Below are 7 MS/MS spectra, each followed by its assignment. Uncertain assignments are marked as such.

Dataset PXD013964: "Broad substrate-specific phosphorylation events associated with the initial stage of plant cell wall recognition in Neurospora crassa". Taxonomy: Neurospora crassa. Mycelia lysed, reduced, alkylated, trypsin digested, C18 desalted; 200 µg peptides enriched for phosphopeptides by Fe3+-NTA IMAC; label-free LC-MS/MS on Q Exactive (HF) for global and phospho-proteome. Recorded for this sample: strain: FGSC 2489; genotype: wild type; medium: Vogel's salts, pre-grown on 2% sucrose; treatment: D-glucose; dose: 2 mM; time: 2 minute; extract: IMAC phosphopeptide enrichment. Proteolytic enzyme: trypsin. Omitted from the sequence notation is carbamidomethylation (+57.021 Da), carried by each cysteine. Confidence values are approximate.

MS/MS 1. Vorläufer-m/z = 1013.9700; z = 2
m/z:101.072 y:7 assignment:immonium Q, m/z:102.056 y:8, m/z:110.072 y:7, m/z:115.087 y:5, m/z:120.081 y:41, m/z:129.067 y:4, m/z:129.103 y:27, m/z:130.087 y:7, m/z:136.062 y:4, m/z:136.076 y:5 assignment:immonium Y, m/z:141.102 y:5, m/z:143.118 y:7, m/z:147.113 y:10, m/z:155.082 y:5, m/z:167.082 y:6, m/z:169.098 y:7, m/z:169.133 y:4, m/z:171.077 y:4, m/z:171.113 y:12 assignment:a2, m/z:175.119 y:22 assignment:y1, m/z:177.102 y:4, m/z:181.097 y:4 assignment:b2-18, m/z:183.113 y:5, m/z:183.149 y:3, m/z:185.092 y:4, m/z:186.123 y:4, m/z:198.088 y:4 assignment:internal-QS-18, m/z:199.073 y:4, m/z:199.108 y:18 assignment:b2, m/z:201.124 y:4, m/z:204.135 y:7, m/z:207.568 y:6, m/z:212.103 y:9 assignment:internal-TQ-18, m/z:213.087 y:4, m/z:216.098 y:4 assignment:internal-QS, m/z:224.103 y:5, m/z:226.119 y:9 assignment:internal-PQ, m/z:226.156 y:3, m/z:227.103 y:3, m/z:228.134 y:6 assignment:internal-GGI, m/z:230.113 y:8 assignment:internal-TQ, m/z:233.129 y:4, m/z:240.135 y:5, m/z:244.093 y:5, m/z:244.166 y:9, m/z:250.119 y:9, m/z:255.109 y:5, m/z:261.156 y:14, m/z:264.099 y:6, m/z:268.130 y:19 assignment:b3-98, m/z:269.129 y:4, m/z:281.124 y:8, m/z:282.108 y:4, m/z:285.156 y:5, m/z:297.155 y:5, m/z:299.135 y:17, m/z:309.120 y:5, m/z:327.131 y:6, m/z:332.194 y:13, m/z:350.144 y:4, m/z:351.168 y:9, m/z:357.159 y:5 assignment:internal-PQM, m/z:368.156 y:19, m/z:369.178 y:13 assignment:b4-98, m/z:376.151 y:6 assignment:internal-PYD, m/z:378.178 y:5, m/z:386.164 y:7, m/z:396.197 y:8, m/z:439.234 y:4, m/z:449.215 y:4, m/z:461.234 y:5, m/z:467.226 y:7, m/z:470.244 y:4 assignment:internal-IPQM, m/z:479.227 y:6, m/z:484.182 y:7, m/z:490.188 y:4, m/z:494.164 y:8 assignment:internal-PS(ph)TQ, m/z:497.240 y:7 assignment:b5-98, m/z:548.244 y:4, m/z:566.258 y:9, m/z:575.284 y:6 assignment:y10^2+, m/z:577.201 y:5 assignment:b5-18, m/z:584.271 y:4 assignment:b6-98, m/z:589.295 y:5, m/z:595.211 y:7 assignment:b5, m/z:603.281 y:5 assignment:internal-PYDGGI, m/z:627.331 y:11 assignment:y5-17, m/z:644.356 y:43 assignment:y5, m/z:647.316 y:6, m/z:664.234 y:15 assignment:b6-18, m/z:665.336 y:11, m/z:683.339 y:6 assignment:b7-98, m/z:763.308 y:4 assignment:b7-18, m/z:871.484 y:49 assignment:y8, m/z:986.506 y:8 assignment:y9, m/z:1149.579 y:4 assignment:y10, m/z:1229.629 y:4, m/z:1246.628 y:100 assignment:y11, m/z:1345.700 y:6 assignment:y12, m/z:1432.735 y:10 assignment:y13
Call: TPS(ph)TQSVPYDGGIPQMLR 0.75; else TPST(ph)QSVPYDGGIPQMLR 0.20; else T(ph)PSTQSVPYDGGIPQMLR 0.05
The fragments leave the site open.

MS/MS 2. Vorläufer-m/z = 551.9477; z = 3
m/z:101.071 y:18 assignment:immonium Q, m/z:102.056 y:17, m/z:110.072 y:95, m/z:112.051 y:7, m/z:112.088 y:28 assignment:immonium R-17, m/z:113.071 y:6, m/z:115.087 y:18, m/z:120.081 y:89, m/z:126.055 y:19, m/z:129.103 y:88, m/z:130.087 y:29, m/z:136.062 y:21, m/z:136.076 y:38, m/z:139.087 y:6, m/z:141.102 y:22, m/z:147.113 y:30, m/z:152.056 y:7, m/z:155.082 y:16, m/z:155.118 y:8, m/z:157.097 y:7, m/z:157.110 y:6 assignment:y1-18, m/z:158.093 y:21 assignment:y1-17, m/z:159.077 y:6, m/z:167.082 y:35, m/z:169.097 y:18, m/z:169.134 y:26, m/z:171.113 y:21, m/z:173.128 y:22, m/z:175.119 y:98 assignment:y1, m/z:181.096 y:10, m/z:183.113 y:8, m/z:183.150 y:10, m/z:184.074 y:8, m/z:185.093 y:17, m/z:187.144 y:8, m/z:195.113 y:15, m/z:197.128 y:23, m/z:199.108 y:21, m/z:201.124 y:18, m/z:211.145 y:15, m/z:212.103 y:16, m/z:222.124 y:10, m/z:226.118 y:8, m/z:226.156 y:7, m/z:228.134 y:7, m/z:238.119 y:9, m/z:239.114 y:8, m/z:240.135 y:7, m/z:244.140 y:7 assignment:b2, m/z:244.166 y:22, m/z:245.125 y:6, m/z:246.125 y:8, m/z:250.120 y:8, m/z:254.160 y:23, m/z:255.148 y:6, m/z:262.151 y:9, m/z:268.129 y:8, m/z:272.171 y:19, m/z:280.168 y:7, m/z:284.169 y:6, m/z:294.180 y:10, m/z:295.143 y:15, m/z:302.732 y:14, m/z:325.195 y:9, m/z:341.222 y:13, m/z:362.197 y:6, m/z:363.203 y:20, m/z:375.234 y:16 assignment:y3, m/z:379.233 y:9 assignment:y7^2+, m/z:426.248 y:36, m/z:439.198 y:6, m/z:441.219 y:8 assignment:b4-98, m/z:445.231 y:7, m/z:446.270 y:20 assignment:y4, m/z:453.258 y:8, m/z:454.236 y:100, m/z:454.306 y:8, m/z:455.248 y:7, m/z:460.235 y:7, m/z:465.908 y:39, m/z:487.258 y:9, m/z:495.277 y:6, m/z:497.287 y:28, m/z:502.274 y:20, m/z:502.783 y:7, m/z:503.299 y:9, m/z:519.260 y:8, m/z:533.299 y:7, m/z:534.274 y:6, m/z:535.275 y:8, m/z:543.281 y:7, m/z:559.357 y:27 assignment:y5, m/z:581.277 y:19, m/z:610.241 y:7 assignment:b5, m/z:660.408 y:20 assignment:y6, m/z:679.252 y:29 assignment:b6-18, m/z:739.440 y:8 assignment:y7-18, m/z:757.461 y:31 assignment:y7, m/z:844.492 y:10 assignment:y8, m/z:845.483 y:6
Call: RSS(ph)QASISPTIASIR 0.80; else RS(ph)SQASISPTIASIR 0.10; else RSSQAS(ph)ISPTIASIR 0.05
The fragments leave the site open.

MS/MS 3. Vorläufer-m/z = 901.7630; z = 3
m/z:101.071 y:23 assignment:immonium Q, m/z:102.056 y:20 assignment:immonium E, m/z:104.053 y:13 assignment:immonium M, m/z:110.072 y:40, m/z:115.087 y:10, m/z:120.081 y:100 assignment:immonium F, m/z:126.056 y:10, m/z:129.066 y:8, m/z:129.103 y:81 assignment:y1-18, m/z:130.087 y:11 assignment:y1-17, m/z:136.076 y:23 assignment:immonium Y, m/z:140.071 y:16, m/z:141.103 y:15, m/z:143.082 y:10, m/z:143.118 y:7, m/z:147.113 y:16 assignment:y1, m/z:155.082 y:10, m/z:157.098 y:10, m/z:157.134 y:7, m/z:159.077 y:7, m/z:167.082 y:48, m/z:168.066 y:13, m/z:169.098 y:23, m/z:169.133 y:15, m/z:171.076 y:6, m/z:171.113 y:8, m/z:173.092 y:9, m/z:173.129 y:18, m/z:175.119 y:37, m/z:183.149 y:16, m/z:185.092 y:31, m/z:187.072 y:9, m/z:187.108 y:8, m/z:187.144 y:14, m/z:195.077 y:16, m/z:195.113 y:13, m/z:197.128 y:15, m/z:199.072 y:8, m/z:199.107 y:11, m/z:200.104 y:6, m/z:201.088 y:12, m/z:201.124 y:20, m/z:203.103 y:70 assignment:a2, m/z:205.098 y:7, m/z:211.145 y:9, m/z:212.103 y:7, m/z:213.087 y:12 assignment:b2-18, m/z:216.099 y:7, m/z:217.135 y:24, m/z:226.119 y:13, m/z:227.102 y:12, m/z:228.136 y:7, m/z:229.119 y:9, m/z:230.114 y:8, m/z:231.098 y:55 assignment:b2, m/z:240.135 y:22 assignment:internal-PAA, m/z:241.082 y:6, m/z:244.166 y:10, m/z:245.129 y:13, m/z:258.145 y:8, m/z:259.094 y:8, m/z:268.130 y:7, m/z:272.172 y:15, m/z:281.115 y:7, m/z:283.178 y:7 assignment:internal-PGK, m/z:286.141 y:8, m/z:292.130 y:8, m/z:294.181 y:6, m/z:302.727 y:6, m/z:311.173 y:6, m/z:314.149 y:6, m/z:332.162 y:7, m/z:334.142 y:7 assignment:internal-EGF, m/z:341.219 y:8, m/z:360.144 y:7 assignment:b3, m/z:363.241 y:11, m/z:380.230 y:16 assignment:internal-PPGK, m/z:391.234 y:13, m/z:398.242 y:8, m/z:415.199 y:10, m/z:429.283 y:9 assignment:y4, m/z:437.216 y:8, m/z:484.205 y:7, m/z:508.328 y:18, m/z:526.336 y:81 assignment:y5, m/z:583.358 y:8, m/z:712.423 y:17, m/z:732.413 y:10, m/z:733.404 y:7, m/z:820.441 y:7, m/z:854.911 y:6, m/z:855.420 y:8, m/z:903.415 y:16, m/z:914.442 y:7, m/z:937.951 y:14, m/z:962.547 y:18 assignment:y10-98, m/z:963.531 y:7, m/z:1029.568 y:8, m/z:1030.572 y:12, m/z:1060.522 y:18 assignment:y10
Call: TEEGFMSQSIYEKLPAANT(ph)PPGKK 0.90
Theoretical neutral mass: 2702.2663 Da

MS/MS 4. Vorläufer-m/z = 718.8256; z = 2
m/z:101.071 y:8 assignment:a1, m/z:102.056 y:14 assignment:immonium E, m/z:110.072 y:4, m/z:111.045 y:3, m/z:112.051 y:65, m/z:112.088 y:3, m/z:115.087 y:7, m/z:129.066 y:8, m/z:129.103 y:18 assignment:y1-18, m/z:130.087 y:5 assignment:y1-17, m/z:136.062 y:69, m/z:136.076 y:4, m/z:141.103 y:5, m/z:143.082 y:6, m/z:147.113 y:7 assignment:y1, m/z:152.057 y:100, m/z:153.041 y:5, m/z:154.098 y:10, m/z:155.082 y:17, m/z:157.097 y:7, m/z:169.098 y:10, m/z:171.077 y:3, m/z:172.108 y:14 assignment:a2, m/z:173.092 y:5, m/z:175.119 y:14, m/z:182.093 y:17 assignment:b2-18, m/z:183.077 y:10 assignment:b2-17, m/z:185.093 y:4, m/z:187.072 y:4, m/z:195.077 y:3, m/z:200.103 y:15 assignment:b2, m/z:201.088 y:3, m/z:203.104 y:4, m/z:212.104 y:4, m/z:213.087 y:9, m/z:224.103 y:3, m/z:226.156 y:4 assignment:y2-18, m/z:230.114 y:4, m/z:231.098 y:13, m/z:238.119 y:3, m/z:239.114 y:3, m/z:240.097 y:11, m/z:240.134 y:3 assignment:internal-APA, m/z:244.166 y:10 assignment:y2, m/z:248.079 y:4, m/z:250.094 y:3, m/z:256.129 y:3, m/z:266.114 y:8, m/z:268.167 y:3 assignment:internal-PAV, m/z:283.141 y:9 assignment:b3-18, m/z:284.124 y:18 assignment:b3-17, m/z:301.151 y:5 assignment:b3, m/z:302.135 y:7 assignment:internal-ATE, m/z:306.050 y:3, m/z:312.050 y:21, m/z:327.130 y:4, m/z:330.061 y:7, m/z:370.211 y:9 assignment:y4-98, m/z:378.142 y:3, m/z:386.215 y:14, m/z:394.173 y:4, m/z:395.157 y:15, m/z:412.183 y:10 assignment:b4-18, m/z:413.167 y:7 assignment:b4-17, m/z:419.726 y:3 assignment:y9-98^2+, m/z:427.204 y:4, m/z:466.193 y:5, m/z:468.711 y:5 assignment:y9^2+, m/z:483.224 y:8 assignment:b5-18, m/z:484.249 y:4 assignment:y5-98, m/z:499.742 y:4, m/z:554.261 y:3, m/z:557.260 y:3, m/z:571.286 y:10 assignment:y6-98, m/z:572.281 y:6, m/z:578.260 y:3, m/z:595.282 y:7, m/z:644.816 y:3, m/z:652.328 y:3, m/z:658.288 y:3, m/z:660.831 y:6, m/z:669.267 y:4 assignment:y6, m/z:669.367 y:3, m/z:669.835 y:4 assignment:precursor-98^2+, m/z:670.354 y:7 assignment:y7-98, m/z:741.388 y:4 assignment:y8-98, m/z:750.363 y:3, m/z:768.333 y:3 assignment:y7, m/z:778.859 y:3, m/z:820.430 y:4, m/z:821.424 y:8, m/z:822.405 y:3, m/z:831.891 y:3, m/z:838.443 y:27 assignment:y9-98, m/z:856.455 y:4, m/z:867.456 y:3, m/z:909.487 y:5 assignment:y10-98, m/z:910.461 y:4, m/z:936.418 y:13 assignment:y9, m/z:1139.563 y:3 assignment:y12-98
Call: QATEAPAVSNGS(ph)PK 0.95
Theoretical neutral mass: 1435.6344 Da

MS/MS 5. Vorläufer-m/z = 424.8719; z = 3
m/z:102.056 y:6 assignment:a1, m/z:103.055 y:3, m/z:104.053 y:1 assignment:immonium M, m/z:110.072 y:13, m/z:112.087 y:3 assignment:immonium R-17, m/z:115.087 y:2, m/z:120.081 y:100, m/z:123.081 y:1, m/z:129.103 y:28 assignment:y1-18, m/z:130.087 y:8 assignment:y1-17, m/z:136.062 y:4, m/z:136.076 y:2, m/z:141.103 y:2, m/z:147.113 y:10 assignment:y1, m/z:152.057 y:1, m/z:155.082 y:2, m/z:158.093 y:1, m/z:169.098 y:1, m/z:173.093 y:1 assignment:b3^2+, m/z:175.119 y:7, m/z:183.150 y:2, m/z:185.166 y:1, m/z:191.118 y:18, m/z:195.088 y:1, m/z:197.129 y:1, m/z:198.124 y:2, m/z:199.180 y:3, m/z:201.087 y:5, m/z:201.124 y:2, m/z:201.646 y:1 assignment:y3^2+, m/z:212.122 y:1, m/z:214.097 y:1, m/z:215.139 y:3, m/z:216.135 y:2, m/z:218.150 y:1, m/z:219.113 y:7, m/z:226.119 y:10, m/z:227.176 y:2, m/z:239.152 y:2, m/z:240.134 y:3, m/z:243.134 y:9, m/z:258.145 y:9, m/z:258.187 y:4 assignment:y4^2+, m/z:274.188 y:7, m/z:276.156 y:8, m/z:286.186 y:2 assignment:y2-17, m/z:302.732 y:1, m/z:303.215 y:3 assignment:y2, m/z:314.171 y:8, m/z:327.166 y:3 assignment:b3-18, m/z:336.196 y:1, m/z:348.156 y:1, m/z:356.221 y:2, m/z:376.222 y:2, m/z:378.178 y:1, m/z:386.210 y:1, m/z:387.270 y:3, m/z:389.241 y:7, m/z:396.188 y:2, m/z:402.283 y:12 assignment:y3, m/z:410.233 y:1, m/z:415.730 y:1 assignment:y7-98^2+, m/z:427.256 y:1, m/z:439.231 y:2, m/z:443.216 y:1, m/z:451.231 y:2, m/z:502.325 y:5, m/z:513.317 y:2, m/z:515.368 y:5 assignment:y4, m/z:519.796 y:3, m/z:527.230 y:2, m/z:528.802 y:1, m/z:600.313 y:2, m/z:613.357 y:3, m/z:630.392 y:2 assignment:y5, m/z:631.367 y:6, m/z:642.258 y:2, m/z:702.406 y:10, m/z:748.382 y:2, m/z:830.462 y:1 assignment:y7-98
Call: ESKS(ph)MDLVRK 0.90; else ES(ph)KSMDLVRK 0.10
The fragments leave the site open.
Theoretical neutral mass: 1271.5945 Da

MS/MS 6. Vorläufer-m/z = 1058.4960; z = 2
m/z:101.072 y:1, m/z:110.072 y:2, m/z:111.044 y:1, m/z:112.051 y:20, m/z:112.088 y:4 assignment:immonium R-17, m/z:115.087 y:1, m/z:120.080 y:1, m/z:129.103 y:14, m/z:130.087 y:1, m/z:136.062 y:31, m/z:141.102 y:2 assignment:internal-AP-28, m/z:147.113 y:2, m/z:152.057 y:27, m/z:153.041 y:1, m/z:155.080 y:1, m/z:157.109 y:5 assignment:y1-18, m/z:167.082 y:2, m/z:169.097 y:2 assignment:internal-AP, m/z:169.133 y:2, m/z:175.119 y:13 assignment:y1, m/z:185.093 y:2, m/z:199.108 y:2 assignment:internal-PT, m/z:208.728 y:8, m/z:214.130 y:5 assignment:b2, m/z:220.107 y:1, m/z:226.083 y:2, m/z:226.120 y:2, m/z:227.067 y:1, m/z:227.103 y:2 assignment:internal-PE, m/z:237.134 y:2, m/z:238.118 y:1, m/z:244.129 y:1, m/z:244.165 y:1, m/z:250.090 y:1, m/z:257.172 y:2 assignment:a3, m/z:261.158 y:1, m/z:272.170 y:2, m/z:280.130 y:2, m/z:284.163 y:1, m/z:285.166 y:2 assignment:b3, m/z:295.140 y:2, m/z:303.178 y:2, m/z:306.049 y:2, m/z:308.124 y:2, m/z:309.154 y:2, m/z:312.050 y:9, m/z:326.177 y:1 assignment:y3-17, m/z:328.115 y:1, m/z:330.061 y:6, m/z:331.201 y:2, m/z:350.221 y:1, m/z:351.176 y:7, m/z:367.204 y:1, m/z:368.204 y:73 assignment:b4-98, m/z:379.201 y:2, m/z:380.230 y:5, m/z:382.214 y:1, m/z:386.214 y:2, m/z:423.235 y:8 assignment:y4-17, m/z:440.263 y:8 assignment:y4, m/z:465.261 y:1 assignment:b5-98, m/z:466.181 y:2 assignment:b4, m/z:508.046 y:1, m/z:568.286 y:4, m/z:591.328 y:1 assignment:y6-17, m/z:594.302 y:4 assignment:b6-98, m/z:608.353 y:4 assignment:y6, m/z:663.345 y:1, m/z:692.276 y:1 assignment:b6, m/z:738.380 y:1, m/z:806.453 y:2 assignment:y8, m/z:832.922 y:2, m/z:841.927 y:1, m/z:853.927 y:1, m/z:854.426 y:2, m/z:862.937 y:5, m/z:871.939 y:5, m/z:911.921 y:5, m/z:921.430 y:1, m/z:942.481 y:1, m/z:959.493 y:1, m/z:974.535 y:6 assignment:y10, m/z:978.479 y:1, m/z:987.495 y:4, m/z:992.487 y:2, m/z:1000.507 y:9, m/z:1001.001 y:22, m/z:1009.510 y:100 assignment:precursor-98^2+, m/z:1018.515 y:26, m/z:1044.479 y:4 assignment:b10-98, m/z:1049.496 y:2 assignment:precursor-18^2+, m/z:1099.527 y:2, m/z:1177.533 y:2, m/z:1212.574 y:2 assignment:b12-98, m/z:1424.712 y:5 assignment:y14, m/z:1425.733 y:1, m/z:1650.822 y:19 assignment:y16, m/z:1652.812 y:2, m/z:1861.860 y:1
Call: RGAT(ph)PESEYAPAPTPAPPAR 0.99
Theoretical neutral mass: 2114.9786 Da

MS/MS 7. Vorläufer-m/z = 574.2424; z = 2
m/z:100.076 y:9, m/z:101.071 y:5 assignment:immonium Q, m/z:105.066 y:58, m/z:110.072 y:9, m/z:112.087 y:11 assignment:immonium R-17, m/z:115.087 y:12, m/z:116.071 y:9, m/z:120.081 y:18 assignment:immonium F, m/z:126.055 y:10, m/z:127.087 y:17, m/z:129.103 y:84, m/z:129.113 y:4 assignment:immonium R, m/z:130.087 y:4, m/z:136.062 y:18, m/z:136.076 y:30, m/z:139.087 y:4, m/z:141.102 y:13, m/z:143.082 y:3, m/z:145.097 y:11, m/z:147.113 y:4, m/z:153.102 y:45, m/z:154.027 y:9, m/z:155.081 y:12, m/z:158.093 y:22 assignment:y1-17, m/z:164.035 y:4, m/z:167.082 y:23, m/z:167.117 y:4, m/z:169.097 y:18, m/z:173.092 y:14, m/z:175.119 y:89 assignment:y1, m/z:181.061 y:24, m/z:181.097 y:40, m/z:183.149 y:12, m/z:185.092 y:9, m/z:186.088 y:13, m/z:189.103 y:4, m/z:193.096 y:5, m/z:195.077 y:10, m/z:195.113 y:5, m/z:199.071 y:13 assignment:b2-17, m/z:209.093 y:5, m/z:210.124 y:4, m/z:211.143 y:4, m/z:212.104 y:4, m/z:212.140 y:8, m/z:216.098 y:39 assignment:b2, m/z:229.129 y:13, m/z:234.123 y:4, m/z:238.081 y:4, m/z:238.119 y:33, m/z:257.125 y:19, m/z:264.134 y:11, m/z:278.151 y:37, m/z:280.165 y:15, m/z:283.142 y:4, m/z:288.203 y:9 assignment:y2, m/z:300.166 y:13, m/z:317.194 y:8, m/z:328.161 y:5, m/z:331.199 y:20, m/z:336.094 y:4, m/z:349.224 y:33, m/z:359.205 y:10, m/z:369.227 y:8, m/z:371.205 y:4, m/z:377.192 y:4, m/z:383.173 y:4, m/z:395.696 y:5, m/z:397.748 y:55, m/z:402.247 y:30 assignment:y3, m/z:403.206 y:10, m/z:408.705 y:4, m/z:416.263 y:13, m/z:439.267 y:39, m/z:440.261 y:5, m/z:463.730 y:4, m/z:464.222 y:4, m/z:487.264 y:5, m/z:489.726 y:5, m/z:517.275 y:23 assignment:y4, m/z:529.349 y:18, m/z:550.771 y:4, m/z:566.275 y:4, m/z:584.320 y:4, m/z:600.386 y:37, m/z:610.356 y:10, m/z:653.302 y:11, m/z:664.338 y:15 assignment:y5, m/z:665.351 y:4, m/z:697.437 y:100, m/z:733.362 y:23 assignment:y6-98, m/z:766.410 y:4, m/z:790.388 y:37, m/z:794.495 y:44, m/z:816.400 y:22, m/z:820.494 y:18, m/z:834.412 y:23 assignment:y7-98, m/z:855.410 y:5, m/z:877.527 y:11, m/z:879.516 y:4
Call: SQTS(ph)FDNLR 0.85; else SQT(ph)SFDNLR 0.10
The fragments leave the site open.
Theoretical neutral mass: 1146.4707 Da